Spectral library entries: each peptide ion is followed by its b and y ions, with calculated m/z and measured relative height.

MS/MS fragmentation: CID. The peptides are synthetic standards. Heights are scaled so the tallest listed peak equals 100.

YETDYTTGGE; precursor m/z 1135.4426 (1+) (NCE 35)
988.389: 100 [b9]
972.379: 1 [y9]
931.368: 49 [b8]
874.346: 47 [b7]
843.337: 30 [y8]
773.299: 37 [b6]
742.289: 12 [y7]
672.251: 24 [b5]
627.262: 27 [y6]
509.188: 6 [b4]
464.199: 26 [y5]
394.161: 5 [b3]
363.151: 3 [y4]

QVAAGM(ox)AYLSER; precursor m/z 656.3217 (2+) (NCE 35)
1137.525: 20 [b11]
1084.509: 100 [y10]
1013.472: 40 [y9]
942.435: 100 [y8]
921.450: 20 [b9]
885.413: 20 [y7]
808.366: 10 [b8]
738.378: 90 [y6]
667.341: 60 [y5]
592.292: 20 [y11²⁺]
542.758: 60 [y10²⁺]
507.240: 30 [y9²⁺]
504.278: 80 [y4]
471.721: 50 [y8²⁺]
443.210: 40 [y7²⁺]
427.230: 10 [b5]
391.194: 90 [y3]
304.162: 20 [y2]
228.134: 20 [b2]

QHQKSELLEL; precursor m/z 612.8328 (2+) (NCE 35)
1093.564: 2 [b9]
964.521: 9 [b8]
959.541: 11 [y8]
851.437: 5 [b7]
831.482: 7 [y7]
703.387: 15 [y6]
548.803: 8 [y9²⁺]
547.285: 100 [b9²⁺]
487.313: 4 [y4]
482.764: 11 [b8²⁺]
480.274: 2 [y8²⁺]
426.222: 2 [b7²⁺]
394.183: 13 [b3]
374.229: 9 [y3]
369.680: 5 [b6²⁺]
266.125: 5 [b2]
261.145: 11 [y2]

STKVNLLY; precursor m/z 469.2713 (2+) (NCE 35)
756.461: 100 [b7]
749.456: 6 [y6]
643.377: 30 [b6]
621.361: 2 [y5]
530.293: 2 [b5]
416.250: 2 [b4]
408.249: 1 [y3]
378.734: 38 [b7²⁺]
322.192: 2 [b6²⁺]
317.182: 2 [b3]
295.165: 8 [y2]
189.087: 2 [b2]
182.081: 47 [y1]

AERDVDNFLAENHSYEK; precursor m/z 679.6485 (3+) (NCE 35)
1374.628: 3 [b12]
1260.585: 5 [b11]
1237.585: 1 [y10]
1131.543: 7 [b10]
1090.516: 21 [y9]
1060.506: 19 [b9]
977.432: 100 [y8]
947.422: 79 [b8]
945.916: 66 [b16²⁺]
918.929: 1 [y15²⁺]
906.395: 41 [y7]
881.395: 13 [b15²⁺]
840.879: 2 [y14²⁺]
800.353: 45 [b7]
799.863: 10 [b14²⁺]
783.365: 8 [y13²⁺]
777.353: 26 [y6]
756.347: 19 [b13²⁺]
733.831: 5 [y12²⁺]
687.818: 8 [b12²⁺]
686.310: 26 [b6]
663.310: 16 [y5]
630.796: 3 [b11²⁺]
619.296: 9 [y10²⁺]
571.283: 6 [b5]
566.275: 5 [b10²⁺]
545.762: 24 [y9²⁺]
530.757: 6 [b9²⁺]
526.251: 25 [y4]
489.220: 27 [y8²⁺]
474.215: 21 [b8²⁺]
472.215: 8 [b4]
453.701: 5 [y7²⁺]
439.219: 7 [y3]
400.680: 3 [b7²⁺]
389.180: 6 [y6²⁺]
357.188: 3 [b3]
332.158: 2 [y5²⁺]
276.155: 4 [y2]

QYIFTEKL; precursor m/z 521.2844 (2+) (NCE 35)
913.503: 2 [y7]
910.467: 4 [b7]
782.372: 8 [b6]
750.440: 36 [y6]
653.329: 3 [b5]
637.356: 88 [y5]
552.282: 2 [b4]
490.287: 100 [y4]
457.255: 2 [y7²⁺]
455.737: 33 [b7²⁺]
405.213: 13 [b3]
389.239: 33 [y3]
375.723: 10 [y6²⁺]
319.181: 2 [y5²⁺]
292.129: 15 [b2]
260.197: 18 [y2]
245.647: 4 [y4²⁺]

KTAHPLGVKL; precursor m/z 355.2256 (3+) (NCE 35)
804.473: 1 [b8]
626.424: 5 [y6]
529.371: 2 [y5]
468.287: 36 [y9²⁺]
466.787: 20 [b9²⁺]
438.246: 20 [b4]
417.763: 5 [y8²⁺]
416.287: 14 [y4]
402.740: 2 [b8²⁺]
382.245: 3 [y7²⁺]
324.695: 4 [b6²⁺]
313.715: 100 [y6²⁺]
260.197: 3 [y2]
219.627: 1 [b4²⁺]
132.102: 4 [y1]

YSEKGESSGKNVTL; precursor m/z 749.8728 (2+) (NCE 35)
1266.596: 16 [b12]
1248.643: 3 [y12]
1167.528: 3 [b11]
1119.600: 6 [y11]
1053.485: 24 [b10]
991.505: 37 [y10]
934.484: 4 [y9]
925.390: 4 [b9]
868.368: 13 [b8]
805.441: 16 [y8]
781.336: 12 [b7]
718.409: 15 [y7]
694.304: 39 [b6]
684.326: 94 [b13²⁺]
668.341: 12 [y13²⁺]
633.802: 100 [b12²⁺]
631.377: 10 [y6]
624.825: 37 [y12²⁺]
584.267: 14 [b11²⁺]
574.356: 5 [y5]
565.262: 5 [b5]
560.304: 18 [y11²⁺]
527.246: 5 [b10²⁺]
508.240: 12 [b4]
446.261: 2 [y4]
380.145: 4 [b3]
251.103: 2 [b2]
233.150: 9 [y2]

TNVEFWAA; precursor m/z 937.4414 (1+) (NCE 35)
848.394: 100 [b7]
777.357: 81 [b6]
722.351: 2 [y6]
623.282: 3 [y5]
591.277: 19 [b5]
494.240: 5 [y4]
444.209: 2 [b4]

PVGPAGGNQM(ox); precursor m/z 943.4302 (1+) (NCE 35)
846.377: 6 [y9]
778.384: 26 [b9]
747.309: 100 [y8]
690.288: 24 [y7]
650.326: 14 [b8]
593.235: 2 [y6]
536.283: 8 [b7]
522.198: 6 [y5]
479.261: 6 [b6]
422.240: 5 [b5]
408.155: 1 [y3]

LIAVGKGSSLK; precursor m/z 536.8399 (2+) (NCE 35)
959.588: 1 [y10]
926.567: 6 [b10]
846.504: 77 [y9]
813.483: 2 [b9]
775.467: 26 [y8]
726.451: 3 [b8]
676.399: 56 [y7]
639.419: 5 [b7]
619.377: 8 [y6]
582.397: 2 [b6]
491.282: 16 [y5]
480.298: 21 [y10²⁺]
463.787: 2 [b10²⁺]
454.302: 3 [b5]
434.261: 2 [y4]
423.756: 100 [y9²⁺]
407.245: 1 [b9²⁺]
397.281: 4 [b4]
388.237: 6 [y8²⁺]
347.229: 1 [y3]
338.703: 5 [y7²⁺]
298.213: 20 [b3]
260.197: 2 [y2]
227.175: 19 [b2]

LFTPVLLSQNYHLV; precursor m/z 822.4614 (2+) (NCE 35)
1383.763: 5 [y12]
1282.715: 29 [y11]
1276.694: 6 [b11]
1185.663: 4 [y10]
1113.630: 6 [b10]
1086.594: 17 [y9]
999.587: 4 [b9]
973.510: 31 [y8]
871.529: 5 [b8]
860.426: 51 [y7]
784.497: 20 [b7]
773.394: 16 [y6]
765.919: 5 [y13²⁺]
763.922: 2 [b13²⁺]
707.380: 2 [b12²⁺]
692.385: 32 [y12²⁺]
671.413: 13 [b6]
645.336: 10 [y5]
641.861: 100 [y11²⁺]
558.329: 5 [b5]
531.293: 5 [y4]
368.229: 6 [y3]
362.207: 8 [b3]
261.160: 2 [b2]